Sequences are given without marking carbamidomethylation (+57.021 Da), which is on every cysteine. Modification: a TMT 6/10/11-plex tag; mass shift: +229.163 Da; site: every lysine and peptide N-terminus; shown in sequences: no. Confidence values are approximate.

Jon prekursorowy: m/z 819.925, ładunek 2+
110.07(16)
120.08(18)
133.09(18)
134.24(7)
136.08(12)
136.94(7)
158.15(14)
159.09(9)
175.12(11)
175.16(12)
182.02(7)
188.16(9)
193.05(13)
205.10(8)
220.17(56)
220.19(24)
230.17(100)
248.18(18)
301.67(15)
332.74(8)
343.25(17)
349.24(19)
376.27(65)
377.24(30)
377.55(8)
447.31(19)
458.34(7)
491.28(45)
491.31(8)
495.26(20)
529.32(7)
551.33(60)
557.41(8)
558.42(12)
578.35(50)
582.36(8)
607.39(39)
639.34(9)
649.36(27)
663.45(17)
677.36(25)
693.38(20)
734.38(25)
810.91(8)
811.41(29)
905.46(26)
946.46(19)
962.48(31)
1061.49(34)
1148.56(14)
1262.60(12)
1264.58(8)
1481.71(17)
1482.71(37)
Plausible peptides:
- FNWGPDDMAK: 0.99
Modifications: only the fixed ones
Matched intensity: 54%
Bonds covered: 8 of 9
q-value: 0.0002
Source protein: Glycine betaine ABC transporter substrate-binding protein (DQK91_03140, A0A6P1ZJF1)
Measured neutral mass: 1637.835 Da
Fragment annotation:
imm F 120.08
imm W 159.09
intact tag 230.17
a1 349.24
y1 376.27
b1 377.24
y2 447.31
b2 491.28
y3 578.35
a3 649.36
b3 677.36
y4 693.38
b4 734.38
p-18^2 810.91
p-17^2 811.41
y6 905.46
b6 946.46
y7 962.48
b7 1061.49
y8 1148.56
y9 1262.60

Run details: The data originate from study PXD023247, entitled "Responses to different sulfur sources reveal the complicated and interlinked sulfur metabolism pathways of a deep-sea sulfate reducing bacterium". Species sampled: Oceanidesulfovibrio marinus. Recorded for this sample: run type: fraction series; strain: CS1; material: cells. The peptides result from digestion with trypsin. Instrument = Q Exactive Plus; fragmentation = HCD.